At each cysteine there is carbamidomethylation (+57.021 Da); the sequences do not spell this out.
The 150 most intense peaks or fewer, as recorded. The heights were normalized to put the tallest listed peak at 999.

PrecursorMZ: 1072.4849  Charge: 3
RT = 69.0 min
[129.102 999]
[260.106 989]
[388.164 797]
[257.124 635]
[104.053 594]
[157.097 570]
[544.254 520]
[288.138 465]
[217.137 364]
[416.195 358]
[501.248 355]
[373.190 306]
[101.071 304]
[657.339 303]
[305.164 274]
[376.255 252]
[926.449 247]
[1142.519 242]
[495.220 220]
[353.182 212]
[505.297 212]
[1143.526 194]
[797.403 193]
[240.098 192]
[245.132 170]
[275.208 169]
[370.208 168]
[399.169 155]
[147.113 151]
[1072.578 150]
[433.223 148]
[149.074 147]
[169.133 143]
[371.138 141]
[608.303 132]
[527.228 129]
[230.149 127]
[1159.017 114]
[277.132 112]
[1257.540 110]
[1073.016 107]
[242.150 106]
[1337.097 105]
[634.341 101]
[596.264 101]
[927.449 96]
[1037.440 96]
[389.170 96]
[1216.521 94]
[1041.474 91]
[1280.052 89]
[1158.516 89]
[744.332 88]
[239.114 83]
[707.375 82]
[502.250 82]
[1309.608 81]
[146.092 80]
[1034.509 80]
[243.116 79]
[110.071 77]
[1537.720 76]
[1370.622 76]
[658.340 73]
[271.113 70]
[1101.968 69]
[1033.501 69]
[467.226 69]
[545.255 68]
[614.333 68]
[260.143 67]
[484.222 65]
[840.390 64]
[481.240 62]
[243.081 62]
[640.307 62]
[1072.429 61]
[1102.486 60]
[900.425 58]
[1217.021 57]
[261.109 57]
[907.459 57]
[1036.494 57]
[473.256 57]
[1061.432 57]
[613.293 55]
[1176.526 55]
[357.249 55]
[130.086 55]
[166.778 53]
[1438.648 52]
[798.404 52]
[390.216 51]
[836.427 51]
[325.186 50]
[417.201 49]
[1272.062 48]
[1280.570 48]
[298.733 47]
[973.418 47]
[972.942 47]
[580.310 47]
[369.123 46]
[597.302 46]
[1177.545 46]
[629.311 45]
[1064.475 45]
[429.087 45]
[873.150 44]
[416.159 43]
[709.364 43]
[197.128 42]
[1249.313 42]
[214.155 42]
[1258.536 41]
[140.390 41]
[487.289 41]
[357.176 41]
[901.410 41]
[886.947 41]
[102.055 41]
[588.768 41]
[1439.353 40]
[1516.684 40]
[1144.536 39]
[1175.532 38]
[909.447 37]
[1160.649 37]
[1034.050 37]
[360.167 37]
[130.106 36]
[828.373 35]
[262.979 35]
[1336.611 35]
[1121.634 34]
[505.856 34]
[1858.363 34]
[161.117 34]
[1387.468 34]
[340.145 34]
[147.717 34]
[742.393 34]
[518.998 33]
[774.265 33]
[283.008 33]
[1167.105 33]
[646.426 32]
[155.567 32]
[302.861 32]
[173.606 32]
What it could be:
- (carb)-LMQQLQDLEECREELDTDEYEETKK - 99%
Modified residues: carbamylation on the N-terminus
Molecular formula: C132H211N35O54S2
Explained intensity: 61%
Bonds covered: 19 of 24
Source protein: Protein LZIC (LZIC, Q8WZA0)
Protein positions: 23-47
Protein's organism: Homo sapiens
Ion assignments: Q immonium (101.071), E immonium (102.055), M immonium (104.053), a1 (129.102), y1-NH3 (130.086), a1 M+1 (130.106), y1 (147.113), b1 (157.097), int. QL-CO (214.155), int. TK (230.149), int. QL (242.150), int. QQ (257.124), int. MQ (260.106), a2 (260.143), int. MQ M+1 (261.109), y2 (275.208), b2 (288.138), int. LQD (357.176), int. QQL (370.208), y3 (376.255), int. MQQ (388.164), int. MQQ M+1 (389.170), b3-NH3 (399.169), b3 (416.195), b3 M+1 (417.201), y4-H2O (487.289), int. MQQL (501.248), int. MQQL M+1 (502.250), y4 (505.297), b4-NH3 (527.228), b4 (544.254), b4 M+1 (545.255), y5 (634.341), b5-NH3 (640.307), b5 (657.339), b5 M+1 (658.340), y6 (797.403), y6 M+1 (798.404), b7 (900.425), y7 (926.449), y7 M+1 (927.449), y16^2 (1037.440), y8 (1041.474), y17^2 (1101.968), y9 (1142.519), y9 M+1 (1143.526), y9 M+2 (1144.536), y18^2 (1158.516), y18^2 M+1 (1159.017), y10 (1257.540), y10 M+1 (1258.536), y20^2 (1280.052), y11 (1370.622)

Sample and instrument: The sample material stems from Homo sapiens. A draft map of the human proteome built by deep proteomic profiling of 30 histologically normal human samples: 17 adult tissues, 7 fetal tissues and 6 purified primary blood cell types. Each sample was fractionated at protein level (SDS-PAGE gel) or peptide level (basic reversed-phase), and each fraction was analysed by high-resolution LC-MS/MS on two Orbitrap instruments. Experimental condition: clinical group: histologically normal; time: adult; material: CD4+ T cells; extract: basic reversed-phase peptide fractionation; method: basic reversed-phase fractionation, LTQ Orbitrap Velos; fraction: 17. Peptides were produced with trypsin as the protease. The data were collected using HCD fragmentation.